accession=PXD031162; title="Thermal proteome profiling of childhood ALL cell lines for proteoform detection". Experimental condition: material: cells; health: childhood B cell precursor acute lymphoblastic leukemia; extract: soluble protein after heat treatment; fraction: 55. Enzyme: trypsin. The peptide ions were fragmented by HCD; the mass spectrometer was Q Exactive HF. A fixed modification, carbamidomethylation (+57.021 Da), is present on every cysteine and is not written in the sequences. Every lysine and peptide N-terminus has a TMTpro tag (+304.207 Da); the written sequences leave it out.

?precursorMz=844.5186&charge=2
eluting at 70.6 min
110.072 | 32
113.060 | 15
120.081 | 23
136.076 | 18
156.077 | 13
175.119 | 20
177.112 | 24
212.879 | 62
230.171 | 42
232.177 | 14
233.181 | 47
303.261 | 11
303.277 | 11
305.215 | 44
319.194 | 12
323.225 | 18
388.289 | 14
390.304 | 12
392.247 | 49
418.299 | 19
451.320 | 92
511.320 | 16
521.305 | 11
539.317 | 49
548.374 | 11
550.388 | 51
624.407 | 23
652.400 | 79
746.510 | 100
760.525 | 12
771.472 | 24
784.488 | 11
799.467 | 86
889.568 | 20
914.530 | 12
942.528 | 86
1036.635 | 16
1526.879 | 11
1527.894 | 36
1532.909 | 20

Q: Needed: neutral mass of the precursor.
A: (m/z − 1.00728) × 2 = 1687.023 Da.

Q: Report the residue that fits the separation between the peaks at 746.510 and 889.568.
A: The spacing comes out at 143.058. That corresponds to glutamate (E) with methylation, residue mass 143.058.

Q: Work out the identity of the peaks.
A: y1 +K at 451.32, y2 +V at 550.39, y4 +PV at 746.51, y5 +E(me) at 889.57, y6 +F at 1036.64, b1 +S at 392.25, b2 +F at 539.32, b3 +L at 652.40, b4 +F at 799.47, b5 +E(me) at 942.53, b2-H2O at 521.31, a2 at 511.32, a3 at 624.41, a4 at 771.47, a5 at 914.53, imm(F) at 120.08, tag ion at 305.22

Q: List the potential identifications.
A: SFLFE(me)PVVK (prob. 0.90)

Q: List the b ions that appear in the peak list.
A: b1, b2, b3, b4 and b5.